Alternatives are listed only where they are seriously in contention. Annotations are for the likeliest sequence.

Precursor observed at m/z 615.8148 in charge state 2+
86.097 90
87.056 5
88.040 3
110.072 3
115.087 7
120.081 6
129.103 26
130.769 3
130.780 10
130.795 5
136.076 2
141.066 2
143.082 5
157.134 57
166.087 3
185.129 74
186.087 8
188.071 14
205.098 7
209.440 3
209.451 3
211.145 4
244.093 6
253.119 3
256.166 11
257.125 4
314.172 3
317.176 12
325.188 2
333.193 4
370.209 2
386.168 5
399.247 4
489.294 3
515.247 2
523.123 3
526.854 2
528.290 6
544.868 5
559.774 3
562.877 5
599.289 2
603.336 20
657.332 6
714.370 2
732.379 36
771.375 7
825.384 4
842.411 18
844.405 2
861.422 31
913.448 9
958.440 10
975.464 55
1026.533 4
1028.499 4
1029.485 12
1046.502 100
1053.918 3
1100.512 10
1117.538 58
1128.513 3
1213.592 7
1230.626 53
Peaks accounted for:
mz,ion
86.10,immonium L/I
87.06,immonium N
115.09,int AA-CO
143.08,int AA
157.13,a2
185.13,b2
186.09,int AN
205.10,y1
244.09,int NE
256.17,b3
257.13,int AAN
333.19,y2
370.21,b4
386.17,int AANE
399.25,int NRK
489.29,y3
515.25,y8-NH3 2+
528.29,int ENRK
603.34,y4
714.37,y5-H2O
732.38,y5
861.42,y6
958.44,y7-NH3
975.46,y7
1026.53,b9
1028.50,y8-H2O
1029.49,y8-NH3
1046.50,y8
1100.51,y9-NH3
1117.54,y9
1230.63,prec
Plausible peptides:
* IAANEENRKW	99%
Modifications: none; Molecular formula: C53H83N17O17; Error: -0.2 ppm; Explained intensity: 79%; Backbone bonds with an ion: 9 of 9; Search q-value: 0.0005; Protein's organism: Homo sapiens; Observed mass: 1229.615 Da; Order not shown by the fragments: none

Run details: Sample organism: Homo sapiens. The sample: material: leukemic blasts; clinical group: acute myeloid leukemia; extract: MHC class I peptides. The peptides went into the measurement without being digested by a protease. The spectra were recorded on Q Exactive HF.